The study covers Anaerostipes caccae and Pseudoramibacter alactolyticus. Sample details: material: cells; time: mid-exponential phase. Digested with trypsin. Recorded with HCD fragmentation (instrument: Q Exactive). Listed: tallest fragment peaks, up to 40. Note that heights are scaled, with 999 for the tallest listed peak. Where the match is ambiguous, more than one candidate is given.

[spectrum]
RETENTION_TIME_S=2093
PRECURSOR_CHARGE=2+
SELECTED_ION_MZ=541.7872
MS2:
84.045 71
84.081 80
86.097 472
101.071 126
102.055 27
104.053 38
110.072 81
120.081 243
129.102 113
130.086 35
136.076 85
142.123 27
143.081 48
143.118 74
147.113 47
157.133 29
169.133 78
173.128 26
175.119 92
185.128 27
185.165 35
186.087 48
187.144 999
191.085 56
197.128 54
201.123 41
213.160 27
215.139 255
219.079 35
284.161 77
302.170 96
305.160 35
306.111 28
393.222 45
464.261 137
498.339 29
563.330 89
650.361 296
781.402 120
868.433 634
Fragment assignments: 175.119 [y1 +R]; 393.222 [y3 +AF]; 464.261 [y4 +A]; 563.330 [y5 +V]; 650.361 [y6 +S]; 781.402 [y7 +M]; 868.433 [y8 +S]; 215.139 [b2 +TL]; 302.170 [b3 +S]; 305.160 [y2-NH3]; 197.128 [b2-H2O]; 284.161 [b3-H2O]; 187.144 [a2]; 143.081 [int. AA]; 173.128 [int. LS-CO]; 191.085 [int. SM-CO]; 201.123 [int. LS]; 219.079 [int. SM]; 306.111 [int. SMS]; 86.097 [Imm-L/I]; 104.053 [Imm-M]; 120.081 [Imm-F]
Best match: TLSMSVAAFR
P(correct): 99%
Other possibilities: n/a
Formula: C47H79N13O14S | Theoretical neutral mass: 1081.5590 Da | Error: +0.8 ppm | Share of listed intensity explained: 79% | Bond coverage: 7 of 9 | From protein: Putative ribulokinase (HMP0721_1691, E6MHY6) | Location: 172-181 | Species: Pseudoramibacter alactolyticus | Residues the ladder does not order: T1-L2, A8-F9